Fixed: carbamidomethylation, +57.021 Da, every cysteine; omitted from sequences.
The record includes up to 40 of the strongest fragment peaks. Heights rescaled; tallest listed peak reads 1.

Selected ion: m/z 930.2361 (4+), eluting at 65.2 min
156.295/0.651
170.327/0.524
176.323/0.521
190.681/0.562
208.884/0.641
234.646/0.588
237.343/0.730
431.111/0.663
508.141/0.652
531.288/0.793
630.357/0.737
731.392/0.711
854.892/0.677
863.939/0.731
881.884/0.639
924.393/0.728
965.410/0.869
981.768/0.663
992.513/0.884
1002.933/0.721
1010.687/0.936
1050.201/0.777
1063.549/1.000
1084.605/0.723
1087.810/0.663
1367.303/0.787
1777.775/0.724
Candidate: AGDTTITVVGNLTADPELRFTPSGAAVANFTVASTPR (confidence 0.60) or anything else (confidence 0.40)
Peak assignments: 1063.549 (y10), 992.513 (y9), 531.288 (y5), 630.357 (y6)

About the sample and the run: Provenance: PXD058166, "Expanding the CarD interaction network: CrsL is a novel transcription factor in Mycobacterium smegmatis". The sample derives from Mycolicibacterium smegmatis. Sample details: material: cells; genotype: wild type (untagged); time: exponential phase (6 h); medium: Middlebrook 7H9 with 0.2% glycerol and 0.05% Tween 80; extract: anti-FLAG immunoprecipitation eluate. Enzyme used for proteolysis: trypsin. The instrument in this experiment was Orbitrap Fusion Lumos; ions were fragmented by HCD.